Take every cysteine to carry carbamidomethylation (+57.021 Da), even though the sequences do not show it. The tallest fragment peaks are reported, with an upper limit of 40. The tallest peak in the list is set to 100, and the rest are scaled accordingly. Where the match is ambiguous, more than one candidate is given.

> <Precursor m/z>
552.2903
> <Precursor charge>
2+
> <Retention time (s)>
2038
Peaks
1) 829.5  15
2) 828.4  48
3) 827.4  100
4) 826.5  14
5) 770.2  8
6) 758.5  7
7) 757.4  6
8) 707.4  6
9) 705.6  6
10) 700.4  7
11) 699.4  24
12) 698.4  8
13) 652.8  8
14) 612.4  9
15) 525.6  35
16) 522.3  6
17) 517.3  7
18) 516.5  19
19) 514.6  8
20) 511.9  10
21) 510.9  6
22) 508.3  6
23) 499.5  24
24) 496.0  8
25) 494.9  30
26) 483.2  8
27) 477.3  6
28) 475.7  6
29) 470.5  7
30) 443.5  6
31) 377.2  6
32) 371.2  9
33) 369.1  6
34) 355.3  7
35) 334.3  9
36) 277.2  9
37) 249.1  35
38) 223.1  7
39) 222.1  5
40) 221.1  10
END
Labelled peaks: 355.3 [y3], 483.2 [y4], 612.4 [y5], 699.4 [y6], 770.2 [y7], 827.4 [y8], 277.2 [b2], 334.3 [b3], 249.1 [a2], 377.2 [a4], 700.4 [y6 iso1], 828.4 [y8 iso1]
Interpretation: YIGASEQAVR(+10.01)
Confidence: 99%
Elemental formula: C41[13C]6H76N10[15N]4O16; Calculated monoisotopic mass: 1102.5646 Da; Error: +1.3 ppm; Matched intensity: 48%; Bond coverage: 6 of 9; Protein: Peroxisomal ATPase PEX1 (PEX1, O43933); Protein positions: 914-923; Taxon: Homo sapiens; Observed mass: 1102.566 Da

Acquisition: Species sampled: Homo sapiens. Sample conditions: strain: RPE-1; material: cell lysate; extract: GFP nanotrap immunoprecipitation; silac channels: GFP (light), GFP-SNX3 (medium), GFP-SNX12 (heavy). Peptides were produced with trypsin as the protease. Instrument: LTQ Orbitrap Velos, CID. Fragment m/z values are accurate only to about 0.5.